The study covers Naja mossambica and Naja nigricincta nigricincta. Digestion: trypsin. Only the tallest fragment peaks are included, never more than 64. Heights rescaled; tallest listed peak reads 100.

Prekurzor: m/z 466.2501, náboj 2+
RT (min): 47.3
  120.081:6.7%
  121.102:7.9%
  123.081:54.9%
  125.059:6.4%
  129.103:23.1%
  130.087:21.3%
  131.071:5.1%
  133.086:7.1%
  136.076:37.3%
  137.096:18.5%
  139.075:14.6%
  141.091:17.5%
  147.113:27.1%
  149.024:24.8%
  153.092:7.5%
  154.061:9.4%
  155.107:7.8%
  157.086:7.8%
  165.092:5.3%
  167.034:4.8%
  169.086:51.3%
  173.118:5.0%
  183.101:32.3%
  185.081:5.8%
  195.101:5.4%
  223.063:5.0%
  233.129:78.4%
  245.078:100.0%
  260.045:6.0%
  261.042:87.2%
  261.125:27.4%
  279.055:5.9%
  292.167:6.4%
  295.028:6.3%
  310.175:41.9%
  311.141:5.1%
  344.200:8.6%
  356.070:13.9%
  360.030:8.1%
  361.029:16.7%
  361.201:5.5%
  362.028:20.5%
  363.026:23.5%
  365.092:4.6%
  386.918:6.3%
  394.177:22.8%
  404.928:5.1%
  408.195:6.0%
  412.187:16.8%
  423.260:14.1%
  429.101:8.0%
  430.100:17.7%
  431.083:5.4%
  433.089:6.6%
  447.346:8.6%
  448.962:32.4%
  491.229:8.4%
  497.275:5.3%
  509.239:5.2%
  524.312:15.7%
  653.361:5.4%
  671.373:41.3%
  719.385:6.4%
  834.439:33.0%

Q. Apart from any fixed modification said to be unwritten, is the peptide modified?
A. No, there is none to report.

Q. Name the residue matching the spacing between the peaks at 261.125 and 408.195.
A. The match is phenylalanine (F): gap 147.070, residue mass 147.068.

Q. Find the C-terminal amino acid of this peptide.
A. That is lysine (K).

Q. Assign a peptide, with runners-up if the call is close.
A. PYFTLYK
Confidence: 99%

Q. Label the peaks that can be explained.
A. 120.081 imm. F, 129.103 y_1-H2O, 130.087 y_1-NH3, 136.076 imm. Y, 147.113 y_1, 233.129 a_2, 261.125 b_2, 292.167 y_2-H2O, 310.175 y_2, 394.177 int(YFT-H2O), 408.195 b_3, 412.187 int(YFT), 423.260 y_3, 491.229 b_4-H2O, 509.239 b_4, 524.312 y_4, 653.361 y_5-H2O, 671.373 y_5, 834.439 y_6

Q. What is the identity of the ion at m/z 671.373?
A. The m/z 671.373 peak is y_5, meaning the last 5 residues (FTLYK), charge 1+.

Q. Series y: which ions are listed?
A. y1, y2, y3, y4, y5 and y6.

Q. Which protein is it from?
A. Basic phospholipase A2 CM-III (P00604, Naja mossambica), residues 61 to 67.

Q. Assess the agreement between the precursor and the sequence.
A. Calculation gives m/z 466.2498, hence an error of +0.6 ppm.